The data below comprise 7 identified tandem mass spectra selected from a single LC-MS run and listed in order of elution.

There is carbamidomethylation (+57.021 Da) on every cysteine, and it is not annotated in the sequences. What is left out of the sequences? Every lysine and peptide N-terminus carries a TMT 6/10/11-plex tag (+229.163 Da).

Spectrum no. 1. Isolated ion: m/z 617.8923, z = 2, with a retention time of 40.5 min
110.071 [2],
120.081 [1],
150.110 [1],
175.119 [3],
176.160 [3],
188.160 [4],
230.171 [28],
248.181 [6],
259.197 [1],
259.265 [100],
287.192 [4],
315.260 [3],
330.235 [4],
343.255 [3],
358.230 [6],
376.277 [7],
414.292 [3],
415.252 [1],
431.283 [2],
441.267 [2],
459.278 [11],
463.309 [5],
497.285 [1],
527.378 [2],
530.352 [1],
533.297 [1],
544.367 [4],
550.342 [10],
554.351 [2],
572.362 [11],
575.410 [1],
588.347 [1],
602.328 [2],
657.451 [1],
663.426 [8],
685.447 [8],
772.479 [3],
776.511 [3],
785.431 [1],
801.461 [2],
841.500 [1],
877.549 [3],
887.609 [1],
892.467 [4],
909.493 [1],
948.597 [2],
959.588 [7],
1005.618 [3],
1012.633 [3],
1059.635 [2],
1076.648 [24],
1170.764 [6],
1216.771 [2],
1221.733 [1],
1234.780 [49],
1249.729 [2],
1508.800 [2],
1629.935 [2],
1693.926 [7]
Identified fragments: tag ion 230.171, a1 259.197, b1 287.192, a2 330.235, b2 358.230, y1 376.277, a3 431.283, b3-H2O 441.267, b3 459.278, y2 463.309, a4 544.367, y3 550.342, b4-H2O 554.351, b4 572.362, a5 657.451, y4 663.426, b5 685.447, b6 772.479, y5 776.511, b7-H2O 841.500, y7 948.597, prec 1234.780
Candidate peptides:
- GATIISSK (prob. 99%)
Bonds covered: 7 of 7; Observed mass: 1233.770 Da

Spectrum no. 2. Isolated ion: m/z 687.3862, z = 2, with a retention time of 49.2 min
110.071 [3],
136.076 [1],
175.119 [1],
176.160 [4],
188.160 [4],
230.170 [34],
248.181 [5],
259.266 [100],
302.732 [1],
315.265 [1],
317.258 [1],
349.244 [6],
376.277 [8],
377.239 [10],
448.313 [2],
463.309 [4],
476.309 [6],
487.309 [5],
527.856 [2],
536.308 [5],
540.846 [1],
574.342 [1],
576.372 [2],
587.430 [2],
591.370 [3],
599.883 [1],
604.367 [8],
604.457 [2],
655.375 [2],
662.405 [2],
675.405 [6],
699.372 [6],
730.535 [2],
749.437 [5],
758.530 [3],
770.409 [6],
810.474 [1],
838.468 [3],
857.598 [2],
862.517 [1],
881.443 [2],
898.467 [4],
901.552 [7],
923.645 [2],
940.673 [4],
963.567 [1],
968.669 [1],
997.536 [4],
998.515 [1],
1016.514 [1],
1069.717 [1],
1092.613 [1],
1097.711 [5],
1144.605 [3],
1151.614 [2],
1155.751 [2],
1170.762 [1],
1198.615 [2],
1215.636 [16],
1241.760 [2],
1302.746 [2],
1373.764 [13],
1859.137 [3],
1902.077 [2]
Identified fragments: Imm-Y 136.076, tag ion 230.170, a1 349.244, y1 376.277, b1 377.239, a2 448.313, b2 476.309, y2 536.308, a3 576.372, b3 604.367, b4 675.405, y3 699.372, y4 770.409, a5 810.474, b5 838.468, y5-NH3 881.443, y5 898.467, y6 997.536, prec 1373.764
Candidate peptides:
- FVQAYCK (prob. 99%)
Bonds covered: 6 of 6; Observed mass: 1372.758 Da

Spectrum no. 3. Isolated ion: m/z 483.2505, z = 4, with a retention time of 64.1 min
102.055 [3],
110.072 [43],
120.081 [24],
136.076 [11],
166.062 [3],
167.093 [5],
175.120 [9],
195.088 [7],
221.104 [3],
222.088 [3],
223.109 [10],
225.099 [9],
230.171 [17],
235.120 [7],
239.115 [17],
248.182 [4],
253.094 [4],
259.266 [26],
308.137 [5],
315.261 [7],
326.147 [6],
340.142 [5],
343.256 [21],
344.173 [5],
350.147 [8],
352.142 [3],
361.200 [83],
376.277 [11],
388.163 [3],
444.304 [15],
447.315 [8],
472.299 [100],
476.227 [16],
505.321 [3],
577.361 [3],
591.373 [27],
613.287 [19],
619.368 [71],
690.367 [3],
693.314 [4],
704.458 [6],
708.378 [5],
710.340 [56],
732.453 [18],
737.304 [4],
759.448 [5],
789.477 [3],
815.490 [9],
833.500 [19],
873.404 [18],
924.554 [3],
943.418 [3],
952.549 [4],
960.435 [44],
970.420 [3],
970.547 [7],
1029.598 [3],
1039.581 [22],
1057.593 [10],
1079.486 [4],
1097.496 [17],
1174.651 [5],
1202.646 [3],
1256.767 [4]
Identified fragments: Imm-E 102.055, Imm-H 110.072, Imm-F 120.081, Imm-Y 136.076, y1 175.120, int(TH-H2O) 221.104, int(HS) 225.099, tag ion 230.171, int(PH) 235.120, int(TH) 239.115, int(HD) 253.094, int(THS-H2O) 308.137, a1 315.261, int(THS) 326.147, b1 343.256, y2-NH3 344.173, int(PHD) 350.147, y2 361.200, int(HSY) 388.163, a2 444.304, b2 472.299, y3 476.227, a3 591.373, y4 613.287, b3 619.368, y5-NH3 693.314, a4 704.458, y5 710.340, b4 732.453, b5-H2O 815.490, b5 833.500, y6 873.404, y7-NH3 943.418, b6-H2O 952.549, y7 960.435, a7 1029.598, b7-H2O 1039.581, b7 1057.593, y8-H2O 1079.486, y8 1097.496, b8-H2O 1202.646
Candidate peptides:
- LEFITHSYPHDWR (prob. 99%)
Bonds covered: 12 of 12; Observed mass: 1928.973 Da

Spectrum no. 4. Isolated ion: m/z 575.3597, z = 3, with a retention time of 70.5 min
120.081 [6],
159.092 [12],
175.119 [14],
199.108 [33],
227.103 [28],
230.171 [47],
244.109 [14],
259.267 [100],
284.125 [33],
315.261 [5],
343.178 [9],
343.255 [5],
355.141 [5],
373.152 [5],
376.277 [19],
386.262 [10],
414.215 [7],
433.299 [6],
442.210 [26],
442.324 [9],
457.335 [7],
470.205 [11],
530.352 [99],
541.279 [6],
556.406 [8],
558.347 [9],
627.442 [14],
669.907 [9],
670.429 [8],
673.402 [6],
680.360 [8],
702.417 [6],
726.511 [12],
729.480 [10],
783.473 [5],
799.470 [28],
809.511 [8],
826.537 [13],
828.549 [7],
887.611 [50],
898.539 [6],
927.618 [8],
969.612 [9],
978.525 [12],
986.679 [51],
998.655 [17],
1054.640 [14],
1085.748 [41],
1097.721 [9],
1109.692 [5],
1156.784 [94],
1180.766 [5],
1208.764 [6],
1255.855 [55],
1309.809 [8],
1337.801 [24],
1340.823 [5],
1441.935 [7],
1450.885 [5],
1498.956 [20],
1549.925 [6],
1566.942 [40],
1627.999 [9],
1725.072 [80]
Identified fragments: y1 175.119, tag ion 230.171, a1 315.261, b1 343.255, b2 442.324, y6 702.417, y7 799.470, b5-NH3 809.511, b5 826.537, y8 898.539, y9 1054.640, b8 1109.692, a9 1180.766, b9 1208.764, a10 1309.809, b10 1337.801, b11 1450.885
Candidate peptides:
- LVIDRVPSVEIVR (prob. 90%)
Bonds covered: 11 of 12; Observed mass: 1723.057 Da

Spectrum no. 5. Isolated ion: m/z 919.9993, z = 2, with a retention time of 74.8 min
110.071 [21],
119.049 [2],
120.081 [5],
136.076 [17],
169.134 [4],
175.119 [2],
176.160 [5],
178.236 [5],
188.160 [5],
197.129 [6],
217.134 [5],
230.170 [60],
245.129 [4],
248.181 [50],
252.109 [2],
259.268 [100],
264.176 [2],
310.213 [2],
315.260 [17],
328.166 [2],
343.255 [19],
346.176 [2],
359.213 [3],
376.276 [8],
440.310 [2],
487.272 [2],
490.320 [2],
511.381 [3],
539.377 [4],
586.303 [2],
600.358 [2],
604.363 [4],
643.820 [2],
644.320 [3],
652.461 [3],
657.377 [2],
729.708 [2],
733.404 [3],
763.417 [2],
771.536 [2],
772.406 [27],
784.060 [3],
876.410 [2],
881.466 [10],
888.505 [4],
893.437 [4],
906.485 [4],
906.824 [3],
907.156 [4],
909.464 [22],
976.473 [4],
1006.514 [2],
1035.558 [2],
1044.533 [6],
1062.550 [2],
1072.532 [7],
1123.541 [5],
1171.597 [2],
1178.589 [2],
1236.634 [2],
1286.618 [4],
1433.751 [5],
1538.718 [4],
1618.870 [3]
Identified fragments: Imm-F 120.081, tag ion 230.170, a1 315.260, b1 343.255, y1 376.276, b2 440.310, y2 490.320, a3 511.381, b3 539.377, y3 604.363, b4 652.461, y4 733.404, y5-NH3 876.410, y5 893.437, y6-CH4SO 976.473, y7-CH4SO 1123.541, y8-CH4SO 1236.634
Candidate peptides:
- LPVIFM(ox)CENNK (prob. 90%)
Bonds covered: 9 of 10; Observed mass: 1837.984 Da

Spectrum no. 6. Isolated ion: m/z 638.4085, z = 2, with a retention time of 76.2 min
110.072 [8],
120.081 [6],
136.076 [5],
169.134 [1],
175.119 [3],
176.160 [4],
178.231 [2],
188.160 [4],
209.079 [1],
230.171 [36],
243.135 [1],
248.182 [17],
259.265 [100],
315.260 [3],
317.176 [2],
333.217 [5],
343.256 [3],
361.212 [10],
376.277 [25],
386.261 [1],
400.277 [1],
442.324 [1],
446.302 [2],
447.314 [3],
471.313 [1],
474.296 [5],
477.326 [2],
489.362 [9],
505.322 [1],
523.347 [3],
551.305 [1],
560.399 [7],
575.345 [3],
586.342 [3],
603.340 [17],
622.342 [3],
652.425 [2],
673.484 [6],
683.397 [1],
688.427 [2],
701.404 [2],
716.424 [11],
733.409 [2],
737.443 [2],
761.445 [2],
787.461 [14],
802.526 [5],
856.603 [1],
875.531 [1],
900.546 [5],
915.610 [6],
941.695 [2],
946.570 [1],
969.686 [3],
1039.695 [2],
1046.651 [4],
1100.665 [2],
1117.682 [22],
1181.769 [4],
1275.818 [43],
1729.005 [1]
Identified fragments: tag ion 230.171, a1 333.217, b1 361.212, y1 376.277, a2 446.302, b2 474.296, y2 489.362, y3 560.399, a3 575.345, b3 603.340, y4 673.484, a4 688.427, b4 716.424, b5 787.461, y5 802.526, b6 900.546, y6 915.610, prec 1275.818
Candidate peptides:
- MLELAIK (prob. 99%)
Bonds covered: 6 of 6; Observed mass: 1274.802 Da

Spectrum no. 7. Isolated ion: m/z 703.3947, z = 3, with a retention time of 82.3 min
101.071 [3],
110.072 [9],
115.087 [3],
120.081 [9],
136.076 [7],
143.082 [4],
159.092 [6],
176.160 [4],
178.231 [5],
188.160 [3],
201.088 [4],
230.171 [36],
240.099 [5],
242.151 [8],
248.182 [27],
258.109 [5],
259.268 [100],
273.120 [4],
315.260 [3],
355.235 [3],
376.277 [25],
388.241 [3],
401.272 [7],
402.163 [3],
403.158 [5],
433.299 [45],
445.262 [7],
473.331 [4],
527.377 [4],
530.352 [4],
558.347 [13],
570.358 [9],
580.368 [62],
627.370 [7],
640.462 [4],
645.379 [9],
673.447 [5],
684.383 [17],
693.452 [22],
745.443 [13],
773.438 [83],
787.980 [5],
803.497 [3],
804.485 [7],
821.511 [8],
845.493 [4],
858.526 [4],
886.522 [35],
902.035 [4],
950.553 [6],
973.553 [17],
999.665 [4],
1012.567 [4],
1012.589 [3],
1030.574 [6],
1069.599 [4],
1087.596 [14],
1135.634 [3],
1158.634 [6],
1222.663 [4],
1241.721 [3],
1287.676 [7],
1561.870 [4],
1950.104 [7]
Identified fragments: Imm-Q 101.071, Imm-F 120.081, int(AE) 201.088, tag ion 230.171, int(EQ-H2O) 240.099, int(QL) 242.151, int(EQ) 258.109, int(SGGA) 273.120, y1 376.277, b2 388.241, y2 433.299, b3 445.262, a4 530.352, b4 558.347, y3 580.368, b5-H2O 627.370, b5 645.379, b6-H2O 684.383, y4 693.452, a7 745.443, b7 773.438, y5-NH3 804.485, y5 821.511, a8 858.526, b8 886.522, y6 950.553, b9 973.553, b10-H2O 1012.567, b10 1030.574, b11 1087.596, y9 1135.634, b12 1158.634, y10 1222.663, b13 1287.676
Candidate peptides:
- SAGLSGAISGGAEQLFGK (prob. 99%)
Bonds covered: 15 of 17; Observed mass: 2107.162 Da

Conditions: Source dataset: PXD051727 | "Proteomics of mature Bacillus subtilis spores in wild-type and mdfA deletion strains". In terms of species, the sample is from Bacillus subtilis PY79. Conditions of this sample: strain: PY79; material: mature spores; extract: high pH reversed-phase peptide fraction; fraction: 6. The protease here was trypsin. Measurements were performed with Orbitrap Fusion as the instrument.